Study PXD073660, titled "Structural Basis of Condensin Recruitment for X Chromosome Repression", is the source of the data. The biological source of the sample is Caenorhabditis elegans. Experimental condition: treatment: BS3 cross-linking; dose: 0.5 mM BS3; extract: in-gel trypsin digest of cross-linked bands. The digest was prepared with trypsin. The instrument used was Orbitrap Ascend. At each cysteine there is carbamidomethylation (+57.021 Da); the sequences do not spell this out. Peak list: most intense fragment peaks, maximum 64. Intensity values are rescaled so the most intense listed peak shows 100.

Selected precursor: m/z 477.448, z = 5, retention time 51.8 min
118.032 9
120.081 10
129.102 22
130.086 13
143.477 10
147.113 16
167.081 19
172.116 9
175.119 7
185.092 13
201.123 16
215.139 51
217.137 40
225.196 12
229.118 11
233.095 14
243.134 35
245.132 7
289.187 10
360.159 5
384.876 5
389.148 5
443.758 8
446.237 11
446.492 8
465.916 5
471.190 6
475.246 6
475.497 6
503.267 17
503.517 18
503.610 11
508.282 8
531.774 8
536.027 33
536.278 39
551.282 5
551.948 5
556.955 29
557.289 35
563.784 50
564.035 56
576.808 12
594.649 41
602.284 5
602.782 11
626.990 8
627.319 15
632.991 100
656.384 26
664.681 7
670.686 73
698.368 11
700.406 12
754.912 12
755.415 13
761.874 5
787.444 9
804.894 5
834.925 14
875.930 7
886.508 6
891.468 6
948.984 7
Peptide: IEMLDLCLKDHEVNIRDAAK - 0.99
PTMs: only the fixed ones; Theoretical neutral mass: 2382.2036 Da; Intensity explained: 58%; Bonds covered: 13 of 19; Protein: Condensin complex subunit capg-1 (capg-1, G5EFJ4); Location: 341-360; Order taken from the database: I1-E2, K9-D10, N14-D17
Marked peaks:
mz,ion
632.991,y16+++
670.686,y17+++
215.139,a2+
594.649,y15+++
217.137,int ML-CO
557.289,y14+++ isotope
243.134,b2+
556.955,y14+++
129.102,y1-H2O+
201.123,y2-NH3+
147.113,y1+
834.925,y14++
130.086,y1-NH3+
755.415,y13++ isotope
576.808,y10++
754.912,y13++
229.118,int LD
698.368,y12++
503.610,y13+++
289.187,y3+
787.444,y7+
443.758,y8++
508.282,y9++
948.984,y16++
245.132,int ML
886.508,y8+
891.468,y15++
360.159,int MLD
602.284,b5+
384.876,y10+++
389.148,int DLC
465.916,y12+++